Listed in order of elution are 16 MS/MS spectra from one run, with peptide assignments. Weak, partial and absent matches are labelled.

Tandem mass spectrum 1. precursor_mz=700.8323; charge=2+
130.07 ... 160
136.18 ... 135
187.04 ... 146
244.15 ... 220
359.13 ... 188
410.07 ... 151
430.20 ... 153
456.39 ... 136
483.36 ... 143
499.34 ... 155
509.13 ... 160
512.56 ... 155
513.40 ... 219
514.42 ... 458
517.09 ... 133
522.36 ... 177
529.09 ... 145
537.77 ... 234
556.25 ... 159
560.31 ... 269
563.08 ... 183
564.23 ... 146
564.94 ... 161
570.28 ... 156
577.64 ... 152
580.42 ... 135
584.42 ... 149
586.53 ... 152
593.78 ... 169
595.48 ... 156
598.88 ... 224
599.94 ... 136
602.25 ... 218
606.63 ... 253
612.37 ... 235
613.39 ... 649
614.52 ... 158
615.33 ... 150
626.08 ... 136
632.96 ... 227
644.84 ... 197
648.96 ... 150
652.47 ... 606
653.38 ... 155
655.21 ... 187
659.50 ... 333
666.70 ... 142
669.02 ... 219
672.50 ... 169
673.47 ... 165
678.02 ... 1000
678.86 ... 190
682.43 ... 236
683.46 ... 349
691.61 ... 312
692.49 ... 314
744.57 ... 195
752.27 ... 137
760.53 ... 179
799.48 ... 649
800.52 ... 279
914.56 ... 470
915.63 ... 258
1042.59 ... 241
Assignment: GS(+27.99)GEQDWVNRPK
Reliability: uncertain
Competing matches: (+27.99)-GSGEQDWVNRPK (uncertain)
The fragments leave the site open.
Organism: Homo sapiens
Measured neutral mass: 1399.650 Da
Ion assignments (first sequence):
130.07 y1-NH3
244.15 y2
359.13 b4
514.42 y4
586.53 y9^2
595.48 y5-H2O
602.25 b6
613.39 y5
614.52 y5 iso1
672.50 y11^2
691.61 prec-H2O^2
799.48 y6
800.52 y6 iso1
914.56 y7
915.63 y7 iso1
1042.59 y8

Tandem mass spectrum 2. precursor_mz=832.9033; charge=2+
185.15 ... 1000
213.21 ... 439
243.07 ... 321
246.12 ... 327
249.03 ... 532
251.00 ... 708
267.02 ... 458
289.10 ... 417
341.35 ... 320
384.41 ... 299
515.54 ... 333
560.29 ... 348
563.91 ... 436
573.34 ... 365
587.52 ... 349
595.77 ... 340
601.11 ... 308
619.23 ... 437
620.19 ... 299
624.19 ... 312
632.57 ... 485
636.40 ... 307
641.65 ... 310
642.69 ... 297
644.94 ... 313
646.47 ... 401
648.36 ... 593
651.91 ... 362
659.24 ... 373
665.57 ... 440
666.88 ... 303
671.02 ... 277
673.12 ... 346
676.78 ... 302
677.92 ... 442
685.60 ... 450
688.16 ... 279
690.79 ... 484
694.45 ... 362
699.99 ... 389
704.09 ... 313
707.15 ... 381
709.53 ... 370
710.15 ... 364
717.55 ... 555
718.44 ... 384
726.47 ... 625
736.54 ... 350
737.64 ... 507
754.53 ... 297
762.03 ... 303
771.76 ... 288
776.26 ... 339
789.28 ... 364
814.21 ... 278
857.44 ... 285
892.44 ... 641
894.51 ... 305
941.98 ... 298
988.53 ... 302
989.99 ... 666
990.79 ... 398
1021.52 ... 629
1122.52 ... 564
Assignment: VIQNSTECTDAQQVK as its M+1 isotope
Reliability: probable
Organism: Homo sapiens
Measured neutral mass: 1663.792 Da (M+1 peak)
Ion assignments:
185.15 a2
213.21 b2
246.12 y2
341.35 b3
573.34 y5
688.16 y6
726.47 y13^2
754.53 b7-H2O
789.28 y7
857.44 b8-H2O
892.44 y8
1021.52 y9
1122.52 y10

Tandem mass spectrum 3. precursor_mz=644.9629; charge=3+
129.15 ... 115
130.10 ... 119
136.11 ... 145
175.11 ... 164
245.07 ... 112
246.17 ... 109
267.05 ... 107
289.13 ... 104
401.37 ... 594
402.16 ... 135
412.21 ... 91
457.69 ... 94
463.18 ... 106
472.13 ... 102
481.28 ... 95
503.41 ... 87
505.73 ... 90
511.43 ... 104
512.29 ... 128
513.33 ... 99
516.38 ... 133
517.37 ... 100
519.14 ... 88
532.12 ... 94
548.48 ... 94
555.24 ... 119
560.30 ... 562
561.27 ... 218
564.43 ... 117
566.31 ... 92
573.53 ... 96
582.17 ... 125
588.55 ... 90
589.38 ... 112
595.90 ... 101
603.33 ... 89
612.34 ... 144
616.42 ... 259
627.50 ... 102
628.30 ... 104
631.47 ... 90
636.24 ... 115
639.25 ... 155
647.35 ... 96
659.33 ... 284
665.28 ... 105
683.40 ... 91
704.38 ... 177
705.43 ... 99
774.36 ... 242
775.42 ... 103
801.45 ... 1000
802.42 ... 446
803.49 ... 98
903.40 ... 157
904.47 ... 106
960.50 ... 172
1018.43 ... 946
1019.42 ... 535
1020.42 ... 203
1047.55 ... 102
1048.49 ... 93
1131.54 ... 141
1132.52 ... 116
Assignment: RTEEEEEDLPDAQTAAK as its M+1 isotope
Reliability: probable
Competing matches: RTEEEEEDLPDAQ(+0.98)TAAK (outside chance)
Intensity explained: 48%
Bond coverage: 8 of 16
Organism: Homo sapiens
Measured neutral mass: 1931.867 Da (M+1 peak)
Ion assignments (first sequence):
129.15 a1 or y1-H2O
289.13 y3
401.37 y8^2
457.69 y9^2
516.38 b4
566.31 b9^2
589.38 y6
628.30 b5-NH3
704.38 y7
705.43 y7 iso1
774.36 b6
775.42 b6 iso1
801.45 y8
802.42 y8 iso1
903.40 b7
904.47 b7 iso1
1018.43 b8
1019.42 b8 iso1
1131.54 b9
1132.52 b9 iso1

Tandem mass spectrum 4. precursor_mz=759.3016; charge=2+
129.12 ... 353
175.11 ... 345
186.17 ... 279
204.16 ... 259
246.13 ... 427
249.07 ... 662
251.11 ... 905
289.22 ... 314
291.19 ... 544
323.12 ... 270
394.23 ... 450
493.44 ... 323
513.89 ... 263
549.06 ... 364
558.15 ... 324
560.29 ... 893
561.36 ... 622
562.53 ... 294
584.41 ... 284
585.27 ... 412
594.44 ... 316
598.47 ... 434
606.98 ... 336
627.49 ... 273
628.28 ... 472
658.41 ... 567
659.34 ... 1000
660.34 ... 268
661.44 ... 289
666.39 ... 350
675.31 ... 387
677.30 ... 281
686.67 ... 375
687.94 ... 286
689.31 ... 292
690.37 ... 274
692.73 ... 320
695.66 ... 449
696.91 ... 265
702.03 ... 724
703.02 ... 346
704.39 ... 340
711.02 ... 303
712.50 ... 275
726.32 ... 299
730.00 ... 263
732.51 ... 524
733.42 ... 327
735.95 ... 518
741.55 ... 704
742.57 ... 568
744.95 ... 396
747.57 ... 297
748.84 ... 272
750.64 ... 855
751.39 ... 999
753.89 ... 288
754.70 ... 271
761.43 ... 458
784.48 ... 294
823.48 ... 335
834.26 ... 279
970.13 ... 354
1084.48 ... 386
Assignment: DSCQGDSGGPVVCSGK with a sodium ion in place of a proton (+21.982 Da) (unlocalised)
Reliability: uncertain
Measured neutral mass: 1516.589 Da
Ion assignments:
129.12 y1-H2O
175.11 a2
186.17 y2-H2O
204.16 y2
291.19 y3
394.23 y4
493.44 y5
606.98 y13^2
628.28 b6
658.41 y14^2
689.31 y7
702.03 y15^2
750.64 prec-H2O^2
1084.48 y12

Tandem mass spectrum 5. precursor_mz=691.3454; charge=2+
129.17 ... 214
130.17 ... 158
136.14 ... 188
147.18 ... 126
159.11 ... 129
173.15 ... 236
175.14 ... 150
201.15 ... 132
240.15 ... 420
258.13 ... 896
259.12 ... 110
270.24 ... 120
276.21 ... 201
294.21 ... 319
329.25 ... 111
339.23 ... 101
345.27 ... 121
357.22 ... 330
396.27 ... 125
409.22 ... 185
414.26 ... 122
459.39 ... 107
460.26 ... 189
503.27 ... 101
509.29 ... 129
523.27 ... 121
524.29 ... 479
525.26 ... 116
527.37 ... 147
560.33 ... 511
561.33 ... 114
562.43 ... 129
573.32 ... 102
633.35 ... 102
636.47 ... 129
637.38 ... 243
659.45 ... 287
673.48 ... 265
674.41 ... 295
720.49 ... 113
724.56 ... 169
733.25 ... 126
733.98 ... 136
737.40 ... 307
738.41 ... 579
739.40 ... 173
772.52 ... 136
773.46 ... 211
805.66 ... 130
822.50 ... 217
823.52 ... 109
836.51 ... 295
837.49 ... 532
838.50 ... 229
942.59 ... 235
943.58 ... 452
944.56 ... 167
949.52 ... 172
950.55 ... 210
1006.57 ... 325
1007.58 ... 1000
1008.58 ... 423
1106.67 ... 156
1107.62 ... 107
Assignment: SSTVGLVTLN(+0.98)DM(+15.99)K
Reliability: probable
Intensity explained: 47%
Bond coverage: 10 of 12
Measured neutral mass: 1380.676 Da
Ion assignments:
129.17 y1-H2O
147.18 y1 or a2
175.14 b2
258.13 b3-H2O
276.21 b3
294.21 y2
357.22 b4-H2O
409.22 y3
414.26 b5-H2O
524.29 y4
525.26 y4 iso1
527.37 b6-H2O
637.38 y5
738.41 y6
739.40 y6 iso1
837.49 y7
838.50 y7 iso1
950.55 y8
1007.58 y9
1008.58 y9 iso1
1106.67 y10
1107.62 y10 iso1

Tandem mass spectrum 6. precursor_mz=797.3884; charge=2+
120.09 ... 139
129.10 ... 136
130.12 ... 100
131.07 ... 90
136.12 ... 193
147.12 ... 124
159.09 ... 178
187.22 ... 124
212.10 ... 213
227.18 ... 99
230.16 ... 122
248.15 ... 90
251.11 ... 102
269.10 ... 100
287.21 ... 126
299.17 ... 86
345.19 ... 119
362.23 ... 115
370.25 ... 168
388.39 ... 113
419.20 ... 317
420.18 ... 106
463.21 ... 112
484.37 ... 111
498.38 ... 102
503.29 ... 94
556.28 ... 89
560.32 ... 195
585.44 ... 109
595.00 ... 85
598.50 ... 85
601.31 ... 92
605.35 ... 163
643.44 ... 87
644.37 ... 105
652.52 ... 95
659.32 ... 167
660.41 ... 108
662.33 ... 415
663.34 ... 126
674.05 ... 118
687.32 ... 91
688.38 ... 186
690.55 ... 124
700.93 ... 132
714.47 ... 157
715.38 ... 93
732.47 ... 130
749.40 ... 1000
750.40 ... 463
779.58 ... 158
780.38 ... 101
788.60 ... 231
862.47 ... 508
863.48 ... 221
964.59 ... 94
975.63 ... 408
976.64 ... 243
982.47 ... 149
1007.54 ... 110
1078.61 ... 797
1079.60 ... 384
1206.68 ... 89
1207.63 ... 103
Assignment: ASAGTQCLISGWGNTK
Reliability: probable
Organism: Bos taurus
Measured neutral mass: 1592.762 Da
Ion assignments:
129.10 y1-H2O
147.12 y1
212.10 b3-H2O
230.16 b3
248.15 y2
269.10 b4-H2O
287.21 b4
345.19 y3-NH3
362.23 y3
370.25 b5-H2O
419.20 y4
420.18 y4 iso1
601.31 b7-H2O
605.35 y5
644.37 y6-H2O
662.33 y6
663.34 y6 iso1
749.40 y7
750.40 y7 iso1
788.60 prec-H2O^2
862.47 y8
863.48 y8 iso1
975.63 y9
976.64 y9 iso1
1078.61 y10
1079.60 y10 iso1
1206.68 y11

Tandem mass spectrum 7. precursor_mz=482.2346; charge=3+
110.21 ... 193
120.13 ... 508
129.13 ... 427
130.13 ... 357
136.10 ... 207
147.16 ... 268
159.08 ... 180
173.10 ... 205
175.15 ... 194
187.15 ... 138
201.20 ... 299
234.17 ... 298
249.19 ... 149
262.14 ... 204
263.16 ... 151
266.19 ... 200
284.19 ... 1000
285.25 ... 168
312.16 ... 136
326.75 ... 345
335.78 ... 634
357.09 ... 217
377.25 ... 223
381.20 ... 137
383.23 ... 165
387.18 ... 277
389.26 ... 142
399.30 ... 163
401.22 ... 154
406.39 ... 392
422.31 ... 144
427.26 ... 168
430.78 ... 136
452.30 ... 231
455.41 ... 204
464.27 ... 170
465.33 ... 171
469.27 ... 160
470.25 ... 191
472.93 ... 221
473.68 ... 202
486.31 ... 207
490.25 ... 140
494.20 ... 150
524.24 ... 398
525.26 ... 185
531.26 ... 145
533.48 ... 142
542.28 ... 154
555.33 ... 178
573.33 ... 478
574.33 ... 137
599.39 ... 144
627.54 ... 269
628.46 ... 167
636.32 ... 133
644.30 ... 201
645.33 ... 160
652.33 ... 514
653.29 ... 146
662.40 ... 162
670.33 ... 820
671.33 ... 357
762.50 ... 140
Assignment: NFDLTAIPCAN[+0.9840]HK
Reliability: probable
Organism: Homo sapiens
Measured neutral mass: 1443.682 Da
Ion assignments:
110.21 H immonium
120.13 F immonium
129.13 y1-H2O
147.16 y1
234.17 a2
262.14 b2
266.19 y2-H2O
284.19 y2
335.78 y6^2
377.25 b3
381.20 y3-H2O
399.30 y3
452.30 y4-H2O
470.25 y4
490.25 b4
524.24 b10^2
555.33 y5-H2O
573.33 y5
644.30 b6-H2O
662.40 b6
670.33 y6
671.33 y6 iso1

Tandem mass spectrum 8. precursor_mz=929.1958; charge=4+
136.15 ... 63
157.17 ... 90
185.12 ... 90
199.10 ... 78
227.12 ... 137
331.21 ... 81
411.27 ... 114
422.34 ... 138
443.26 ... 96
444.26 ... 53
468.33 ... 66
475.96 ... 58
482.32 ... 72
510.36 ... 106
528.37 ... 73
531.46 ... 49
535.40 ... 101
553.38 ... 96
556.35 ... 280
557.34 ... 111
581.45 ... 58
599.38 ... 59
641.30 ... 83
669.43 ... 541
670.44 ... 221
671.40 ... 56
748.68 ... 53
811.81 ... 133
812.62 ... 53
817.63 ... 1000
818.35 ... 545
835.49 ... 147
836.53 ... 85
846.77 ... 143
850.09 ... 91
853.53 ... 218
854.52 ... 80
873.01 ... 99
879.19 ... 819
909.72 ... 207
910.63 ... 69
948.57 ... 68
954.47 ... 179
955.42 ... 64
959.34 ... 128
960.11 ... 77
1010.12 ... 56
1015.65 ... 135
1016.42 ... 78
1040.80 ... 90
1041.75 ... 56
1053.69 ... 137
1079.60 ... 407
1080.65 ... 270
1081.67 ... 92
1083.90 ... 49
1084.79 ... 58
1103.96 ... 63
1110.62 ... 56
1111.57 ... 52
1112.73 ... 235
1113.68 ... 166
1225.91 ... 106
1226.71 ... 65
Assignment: SFAHLLPSPEPSPEGSYVGQHSQGLGGHYADSYLK as its M+1 isotope
Reliability: outside chance
Competing matches: SFAHLLPSPEPSPEGSYVGQHSQ(+0.98)GLGGHYADSYLK (outside chance); SFAHLLPSPEPSPEGSYVGQ(+0.98)HSQGLGGHYADSYLK (outside chance)
Measured neutral mass: 3712.754 Da (M+1 peak)
Ion assignments (first sequence):
136.15 Y immonium
443.26 b4
475.96 b9^2
510.36 y4
528.37 a5
556.35 b5
557.34 b5 iso1
669.43 b6
670.44 b6 iso1
817.63 b16^2 or y23^3
835.49 b8-H2O
836.53 b8-H2O iso1
846.77 y24^3
853.53 b8
854.52 b8 iso1
879.19 y25^3
909.72 y17^2
948.57 b18^2
954.47 y27^3
959.34 y18^2
1015.65 y29^3
1040.80 y19^2
1053.69 y9
1079.60 b10
1080.65 b10 iso1
1110.62 y10
1112.73 y21^2
1225.91 y23^2

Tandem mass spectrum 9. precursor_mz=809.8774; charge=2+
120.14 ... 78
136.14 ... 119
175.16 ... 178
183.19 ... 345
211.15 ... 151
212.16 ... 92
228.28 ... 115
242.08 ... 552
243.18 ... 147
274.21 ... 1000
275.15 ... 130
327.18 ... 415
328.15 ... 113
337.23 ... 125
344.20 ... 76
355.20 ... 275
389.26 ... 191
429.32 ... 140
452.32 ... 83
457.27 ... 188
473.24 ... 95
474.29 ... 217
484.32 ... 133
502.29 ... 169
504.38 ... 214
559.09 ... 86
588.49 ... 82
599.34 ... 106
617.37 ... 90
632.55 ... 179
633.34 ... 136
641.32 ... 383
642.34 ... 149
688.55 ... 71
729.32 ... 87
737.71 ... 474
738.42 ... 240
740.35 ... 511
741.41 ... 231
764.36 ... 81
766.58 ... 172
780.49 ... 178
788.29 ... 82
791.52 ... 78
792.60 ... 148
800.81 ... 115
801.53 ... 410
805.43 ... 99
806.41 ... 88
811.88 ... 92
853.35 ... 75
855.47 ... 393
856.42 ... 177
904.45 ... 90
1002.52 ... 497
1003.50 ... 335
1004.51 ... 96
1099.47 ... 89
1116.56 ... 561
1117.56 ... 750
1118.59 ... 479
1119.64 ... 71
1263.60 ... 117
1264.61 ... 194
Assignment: SGPLFN(+0.98)FDVHDDVR
Reliability: secure
Intensity explained: 61%
Bond coverage: 13 of 13
Organism: Homo sapiens
Measured neutral mass: 1617.740 Da
Ion assignments:
120.14 F immonium
175.16 y1
242.08 b3
274.21 y2
337.23 b4-H2O
355.20 b4
389.26 y3
474.29 a5
484.32 b5-H2O
502.29 b5
504.38 y4
599.34 b6-H2O
617.37 b6
641.32 y5
642.34 y5 iso1
737.71 y12^2
740.35 y6
741.41 y6 iso1
764.36 b7
766.58 y13^2
800.81 prec-H2O^2
855.47 y7
856.42 y7 iso1
1002.52 y8
1003.50 y8 iso1
1117.56 y9
1118.59 y9 iso1
1264.61 y10

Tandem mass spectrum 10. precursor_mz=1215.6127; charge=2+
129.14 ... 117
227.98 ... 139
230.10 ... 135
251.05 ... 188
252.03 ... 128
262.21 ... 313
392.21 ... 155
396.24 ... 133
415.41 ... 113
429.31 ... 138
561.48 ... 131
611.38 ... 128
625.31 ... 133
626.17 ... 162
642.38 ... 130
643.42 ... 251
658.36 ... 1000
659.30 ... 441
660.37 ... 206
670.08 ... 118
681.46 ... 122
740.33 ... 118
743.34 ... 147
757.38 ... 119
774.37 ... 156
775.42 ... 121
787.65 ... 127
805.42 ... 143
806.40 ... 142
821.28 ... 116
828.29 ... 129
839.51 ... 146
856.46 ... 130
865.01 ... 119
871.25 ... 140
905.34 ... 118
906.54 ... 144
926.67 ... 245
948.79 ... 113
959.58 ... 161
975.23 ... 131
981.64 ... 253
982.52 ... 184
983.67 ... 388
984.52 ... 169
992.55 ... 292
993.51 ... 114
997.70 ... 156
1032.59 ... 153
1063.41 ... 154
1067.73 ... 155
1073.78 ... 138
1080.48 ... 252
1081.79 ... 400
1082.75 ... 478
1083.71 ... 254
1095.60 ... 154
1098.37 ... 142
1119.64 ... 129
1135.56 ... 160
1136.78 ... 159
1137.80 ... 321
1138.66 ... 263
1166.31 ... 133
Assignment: VPAGVQELTHCPDTPLLPPSDSR as its M+1 isotope
Reliability: uncertain
Measured neutral mass: 2429.211 Da (M+1 peak)
Ion assignments:
262.21 y2
396.24 a5
561.48 y5
658.36 y6
659.30 y6 iso1
681.46 b7
981.64 y9
982.52 y9 iso1
983.67 b19^2
1032.59 b10
1081.79 y20^2
1082.75 y10
1083.71 y10 iso1
1135.56 b11

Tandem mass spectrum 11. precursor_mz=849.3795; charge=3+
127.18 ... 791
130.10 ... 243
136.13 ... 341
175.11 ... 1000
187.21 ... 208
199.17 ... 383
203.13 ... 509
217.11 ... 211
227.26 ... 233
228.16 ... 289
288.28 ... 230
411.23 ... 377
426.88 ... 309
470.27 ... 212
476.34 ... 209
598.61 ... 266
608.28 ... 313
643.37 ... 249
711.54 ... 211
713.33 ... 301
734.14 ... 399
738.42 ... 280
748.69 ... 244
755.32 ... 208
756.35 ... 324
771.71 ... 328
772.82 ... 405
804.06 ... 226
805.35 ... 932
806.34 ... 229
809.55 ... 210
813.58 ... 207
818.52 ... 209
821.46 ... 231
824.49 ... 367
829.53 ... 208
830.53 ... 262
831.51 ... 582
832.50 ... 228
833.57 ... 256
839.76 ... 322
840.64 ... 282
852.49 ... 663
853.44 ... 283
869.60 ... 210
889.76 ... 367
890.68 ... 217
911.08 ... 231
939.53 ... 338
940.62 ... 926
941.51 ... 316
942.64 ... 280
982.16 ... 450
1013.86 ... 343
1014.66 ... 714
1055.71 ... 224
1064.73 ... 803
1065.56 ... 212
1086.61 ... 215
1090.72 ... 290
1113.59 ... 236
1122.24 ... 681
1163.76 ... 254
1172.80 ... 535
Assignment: no peptide assigned
Measured neutral mass: 2545.117 Da

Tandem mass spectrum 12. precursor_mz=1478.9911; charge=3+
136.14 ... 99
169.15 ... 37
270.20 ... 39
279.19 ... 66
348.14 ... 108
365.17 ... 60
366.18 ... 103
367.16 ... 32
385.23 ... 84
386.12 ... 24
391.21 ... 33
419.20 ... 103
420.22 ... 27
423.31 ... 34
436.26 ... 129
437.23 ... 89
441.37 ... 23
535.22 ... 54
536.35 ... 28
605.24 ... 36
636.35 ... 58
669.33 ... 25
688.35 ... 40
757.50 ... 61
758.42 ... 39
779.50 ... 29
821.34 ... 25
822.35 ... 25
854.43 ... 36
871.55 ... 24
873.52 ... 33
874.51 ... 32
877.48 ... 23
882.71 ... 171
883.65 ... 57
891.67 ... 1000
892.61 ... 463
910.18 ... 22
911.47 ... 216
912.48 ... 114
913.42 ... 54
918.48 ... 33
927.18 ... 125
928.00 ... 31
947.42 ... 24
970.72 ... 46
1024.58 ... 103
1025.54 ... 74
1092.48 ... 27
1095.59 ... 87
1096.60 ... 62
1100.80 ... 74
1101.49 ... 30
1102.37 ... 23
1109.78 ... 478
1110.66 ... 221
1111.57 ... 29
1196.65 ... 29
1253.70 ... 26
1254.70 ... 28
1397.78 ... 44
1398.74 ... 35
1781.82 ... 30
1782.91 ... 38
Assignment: none found
Measured neutral mass: 4433.951 Da

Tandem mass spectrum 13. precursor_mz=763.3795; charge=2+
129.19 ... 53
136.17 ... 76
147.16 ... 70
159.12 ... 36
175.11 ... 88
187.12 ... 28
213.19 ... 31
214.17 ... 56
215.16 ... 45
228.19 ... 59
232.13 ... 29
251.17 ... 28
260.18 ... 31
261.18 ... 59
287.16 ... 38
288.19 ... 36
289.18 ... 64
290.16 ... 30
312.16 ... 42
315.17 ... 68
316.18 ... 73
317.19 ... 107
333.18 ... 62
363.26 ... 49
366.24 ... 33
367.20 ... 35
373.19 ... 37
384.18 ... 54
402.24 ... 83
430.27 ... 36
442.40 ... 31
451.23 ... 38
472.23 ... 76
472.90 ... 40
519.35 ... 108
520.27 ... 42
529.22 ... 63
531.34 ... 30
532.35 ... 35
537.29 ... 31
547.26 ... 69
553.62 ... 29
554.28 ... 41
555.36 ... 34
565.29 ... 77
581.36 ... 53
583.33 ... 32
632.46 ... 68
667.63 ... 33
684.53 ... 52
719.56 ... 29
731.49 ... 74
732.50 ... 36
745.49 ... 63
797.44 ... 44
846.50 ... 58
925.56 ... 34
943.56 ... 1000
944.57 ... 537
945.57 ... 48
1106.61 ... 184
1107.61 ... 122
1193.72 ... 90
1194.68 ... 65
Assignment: SSGTSYPDVLK[+27.9949]CLK
Reliability: uncertain
Measured neutral mass: 1524.744 Da
Ion assignments:
129.19 y1-H2O
136.17 Y immonium
175.11 b2
214.17 b3-H2O
232.13 b3
260.18 y2
315.17 b4-H2O
333.18 b4
363.26 y3
402.24 b5-H2O
519.35 y4
520.27 y4 iso1
565.29 b6-H2O
583.33 b6
632.46 y5
731.49 y6
732.50 y6 iso1
846.50 y7
925.56 y8-H2O
943.56 y8
944.57 y8 iso1
1106.61 y9
1107.61 y9 iso1
1193.72 y10
1194.68 y10 iso1

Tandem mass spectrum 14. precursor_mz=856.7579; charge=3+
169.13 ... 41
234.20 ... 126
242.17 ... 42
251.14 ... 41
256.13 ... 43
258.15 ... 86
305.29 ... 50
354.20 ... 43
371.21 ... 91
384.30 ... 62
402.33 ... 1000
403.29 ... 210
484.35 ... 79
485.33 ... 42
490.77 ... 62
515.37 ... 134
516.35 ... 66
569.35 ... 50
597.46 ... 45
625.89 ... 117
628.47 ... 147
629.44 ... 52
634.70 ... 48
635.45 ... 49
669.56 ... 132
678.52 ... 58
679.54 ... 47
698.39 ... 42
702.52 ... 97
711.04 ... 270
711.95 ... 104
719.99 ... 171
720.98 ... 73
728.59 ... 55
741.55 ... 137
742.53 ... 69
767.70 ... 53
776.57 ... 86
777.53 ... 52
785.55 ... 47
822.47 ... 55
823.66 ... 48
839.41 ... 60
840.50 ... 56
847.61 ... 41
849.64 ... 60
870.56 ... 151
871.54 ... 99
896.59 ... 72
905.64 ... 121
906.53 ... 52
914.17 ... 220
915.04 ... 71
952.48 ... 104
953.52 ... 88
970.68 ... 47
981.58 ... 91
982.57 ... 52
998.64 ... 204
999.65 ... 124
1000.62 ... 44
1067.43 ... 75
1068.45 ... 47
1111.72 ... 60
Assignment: N(+0.98)GPGFHNDIDSNSTIQEILIPASK
Reliability: uncertain
Competing matches: NGPGFHNDIDSN(+0.98)STIQEILIPASK (outside chance); NGPGFHN(+0.98)DIDSNSTIQEILIPASK (outside chance); NGPGFHNDIDSNSTIQ(+0.98)EILIPASK (outside chance)
The fragments leave the site open.
Organism: Homo sapiens
Measured neutral mass: 2567.252 Da
Ion assignments (first sequence):
234.20 y2
242.17 a3
258.15 y5^2
305.29 y3
371.21 y7^2
384.30 y4-H2O
402.33 y4
403.29 y4 iso1
515.37 y5
628.47 y6
629.44 y6 iso1
635.45 b12^2
741.55 y7
742.53 y7 iso1
822.47 b8-H2O
870.56 y8
871.54 y8 iso1
905.64 b17-H2O^2
981.58 y9-NH3
982.57 y9-NH3 iso1
998.64 y9
999.65 y9 iso1
1111.72 y10

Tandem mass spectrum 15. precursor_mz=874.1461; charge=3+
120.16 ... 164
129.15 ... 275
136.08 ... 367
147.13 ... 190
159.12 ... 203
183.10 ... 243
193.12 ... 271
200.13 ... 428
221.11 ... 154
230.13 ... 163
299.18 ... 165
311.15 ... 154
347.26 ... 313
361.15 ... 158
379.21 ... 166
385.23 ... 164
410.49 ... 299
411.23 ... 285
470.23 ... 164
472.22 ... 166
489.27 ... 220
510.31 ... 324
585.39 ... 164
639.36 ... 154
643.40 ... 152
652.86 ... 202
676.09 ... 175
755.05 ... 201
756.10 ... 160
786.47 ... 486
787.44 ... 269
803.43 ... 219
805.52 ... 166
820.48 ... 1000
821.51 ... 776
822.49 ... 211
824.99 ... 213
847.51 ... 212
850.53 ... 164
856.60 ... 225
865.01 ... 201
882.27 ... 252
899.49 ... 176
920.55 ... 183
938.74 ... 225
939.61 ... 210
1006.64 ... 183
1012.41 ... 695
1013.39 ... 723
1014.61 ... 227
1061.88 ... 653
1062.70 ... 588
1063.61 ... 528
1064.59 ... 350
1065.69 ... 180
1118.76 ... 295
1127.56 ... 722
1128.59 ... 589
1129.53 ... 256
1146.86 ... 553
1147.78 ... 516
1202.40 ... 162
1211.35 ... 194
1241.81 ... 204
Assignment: AQQGIVFLDEVDKIGSVPGIHQLR as its M+1 isotope
Reliability: probable
Intensity explained: 27%
Bond coverage: 10 of 23
Organism: Homo sapiens
Measured neutral mass: 2619.416 Da (M+1 peak)
Ion assignments:
120.16 F immonium
183.10 b2-NH3
200.13 b2
311.15 b3-NH3
385.23 b4
652.86 y12^2
803.43 y7-NH3
820.48 y7
882.27 y16^2
938.74 y17^2
1006.64 y9
1012.41 y18^2
1061.88 y19^2
1146.86 y21^2

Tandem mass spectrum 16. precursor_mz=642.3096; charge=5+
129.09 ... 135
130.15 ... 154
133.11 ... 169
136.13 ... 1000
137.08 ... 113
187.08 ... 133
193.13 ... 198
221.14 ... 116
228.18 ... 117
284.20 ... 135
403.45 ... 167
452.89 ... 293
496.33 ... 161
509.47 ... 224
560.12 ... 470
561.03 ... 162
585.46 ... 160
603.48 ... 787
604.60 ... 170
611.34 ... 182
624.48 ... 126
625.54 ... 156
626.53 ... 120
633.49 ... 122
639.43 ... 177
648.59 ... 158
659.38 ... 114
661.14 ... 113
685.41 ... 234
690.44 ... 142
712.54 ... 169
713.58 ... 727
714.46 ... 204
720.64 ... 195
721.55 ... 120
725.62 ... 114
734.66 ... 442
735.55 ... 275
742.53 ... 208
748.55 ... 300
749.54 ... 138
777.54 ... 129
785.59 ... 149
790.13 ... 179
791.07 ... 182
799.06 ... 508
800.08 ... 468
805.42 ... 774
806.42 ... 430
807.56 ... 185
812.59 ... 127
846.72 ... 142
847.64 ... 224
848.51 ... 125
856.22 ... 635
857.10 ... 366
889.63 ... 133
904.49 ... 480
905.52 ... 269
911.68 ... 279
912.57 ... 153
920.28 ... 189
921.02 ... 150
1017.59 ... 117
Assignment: EGALCEENM[+15.9949]RGVRFDVHDVTLHADAIHR as its M+1 isotope
Reliability: outside chance
Measured neutral mass: 3206.512 Da (M+1 peak)
Ion assignments:
187.08 b2
496.33 y4
603.48 b6 or b11^2
611.34 y5
624.48 y11^2
725.62 b19^3
742.53 y13^2
904.49 b24^3

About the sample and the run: The sample material stems from Homo sapiens. Recorded for this sample: strain: HEK-293T/17; material: cells, whole-cell extract; extract: streptavidin affinity purification, on-bead tryptic digest. Proteolysis was carried out with trypsin. Acquired on Orbitrap Fusion with HCD. MS2 resolution: low (0.5 m/z tolerance).